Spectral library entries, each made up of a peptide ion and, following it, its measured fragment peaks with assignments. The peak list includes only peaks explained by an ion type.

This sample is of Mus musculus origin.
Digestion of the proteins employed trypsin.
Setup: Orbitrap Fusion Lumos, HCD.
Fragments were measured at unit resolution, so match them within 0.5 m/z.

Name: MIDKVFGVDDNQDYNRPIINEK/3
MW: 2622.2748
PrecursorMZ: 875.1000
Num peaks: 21
129.1 675 y1-H2O
136.1 476 imm Y
217.1 999 a2
245.1 613 b2
360.2 172 b3
390.3 234 y3
488.2 191 b4
503.4 196 y4
559.3 196 a5
569.4 174 b5-H2O
587.4 395 b5
713.3 226 y6
755.7 306 y19³⁺
831.4 298 y21³⁺
867.7 333 y14²⁺
945.7 489 y16²⁺
1019.2 824 y17²⁺
1129.6 201 y9-NH3
1190.2 365 y20²⁺
1246.8 143 y21²⁺
1261.8 162 y10
Probability correct: 99%

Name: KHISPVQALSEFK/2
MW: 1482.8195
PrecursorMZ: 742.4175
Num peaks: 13
129.1 895 y1-H2O
147.1 369 y1
249.2 318 b2-NH3
266.2 328 b2
362.2 317 b3-NH3
379.3 280 b3
466.2 307 b4
510.2 221 y4
678.7 999 y12²⁺
1001.5 195 y9-NH3
1018.6 291 y9
1105.7 497 y10
1218.7 309 y11
Probability correct: 99%